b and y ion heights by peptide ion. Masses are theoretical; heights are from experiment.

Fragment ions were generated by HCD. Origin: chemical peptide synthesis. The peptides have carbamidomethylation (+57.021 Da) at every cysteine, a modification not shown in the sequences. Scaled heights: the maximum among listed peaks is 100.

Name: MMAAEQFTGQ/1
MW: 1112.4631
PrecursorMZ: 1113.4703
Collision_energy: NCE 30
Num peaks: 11
147.076 31 y1
204.098 37 y2
263.088 45 b2
305.146 38 y3
334.125 100 b3
405.162 43 b4
452.214 34 y4
534.205 37 b5
580.273 24 y5
662.264 35 b6
809.332 29 b7

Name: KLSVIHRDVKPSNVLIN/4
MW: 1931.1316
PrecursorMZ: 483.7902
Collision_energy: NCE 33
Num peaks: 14
133.061 100 y1
242.186 4 b2
246.145 6 y2
428.287 1 b4
475.283 3 b8^2
492.298 3 y9^2
524.817 3 b9^2
525.311 18 b14^3
563.005 6 b15^3
588.864 3 b10^2
737.928 4 b13^2
787.462 6 b14^2
844.004 7 b15^2
1048.626 1 b9

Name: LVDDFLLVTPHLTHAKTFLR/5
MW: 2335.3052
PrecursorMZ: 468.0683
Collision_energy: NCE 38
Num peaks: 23
175.119 73 y1
213.160 100 b2
288.203 13 y2
328.187 20 b3
332.711 5 y5^2
408.572 43 y10^3
435.271 28 y3
436.759 30 y7^2
440.923 43 y11^3
443.214 49 b4
487.283 26 y8^2
536.319 95 y4
543.825 42 y9^2
590.282 15 b5
612.354 85 y10^2
660.880 62 y11^2
664.414 56 y5
711.404 14 y12^2
735.451 73 y6
872.510 58 y7
973.558 99 y8
1086.642 59 y9
1223.701 10 y10

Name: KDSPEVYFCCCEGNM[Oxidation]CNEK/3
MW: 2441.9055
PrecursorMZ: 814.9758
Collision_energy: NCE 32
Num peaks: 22
147.113 19 y1
244.129 14 b2
276.155 13 y2
331.161 13 b3
390.198 23 y3
410.198 7 b7^2
483.732 7 b8^2
550.229 36 y4
557.257 20 b5
656.325 100 b6
659.220 13 y10^2
697.264 24 y5
739.235 23 y11^2
811.307 15 y6
812.769 5 y12^2
819.388 95 b7
868.329 85 y7
966.457 55 b8
997.371 35 y8
1126.487 29 b9
1157.402 35 y9
1317.433 18 y10

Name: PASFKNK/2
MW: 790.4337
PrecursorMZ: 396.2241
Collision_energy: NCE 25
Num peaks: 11
147.113 15 y1
169.097 54 b2
256.129 5 b3
261.156 16 y2
312.179 4 y5^2
347.698 4 y6^2
389.251 4 y3
536.319 12 y4
623.351 100 y5
645.336 4 b6
694.388 88 y6

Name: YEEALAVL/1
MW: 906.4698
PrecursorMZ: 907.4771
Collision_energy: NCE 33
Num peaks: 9
132.102 1 y1
231.170 9 y2
293.113 100 b2
415.292 1 y4
422.156 85 b3
493.193 93 b4
606.277 27 b5
677.314 28 b6
776.383 3 b7

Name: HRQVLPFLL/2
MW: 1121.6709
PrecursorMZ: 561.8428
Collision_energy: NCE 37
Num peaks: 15
132.102 8 y1
245.186 17 y2
261.151 17 b4^2
294.167 9 b2
317.693 65 b5^2
366.219 64 b6^2
422.226 7 b3
439.753 12 b7^2
489.307 3 y4
521.294 25 b4
634.378 100 b5
731.431 4 b6
878.500 68 b7
985.619 2 y8
991.584 5 b8

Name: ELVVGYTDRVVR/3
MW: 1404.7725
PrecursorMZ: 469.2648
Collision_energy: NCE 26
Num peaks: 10
175.119 3 y1
243.134 8 b2
265.182 5 y4^2
342.202 2 b3
373.219 2 y6^2
454.751 7 y7^2
483.262 100 y8^2
532.796 81 y9^2
582.330 48 y10^2
638.872 2 y11^2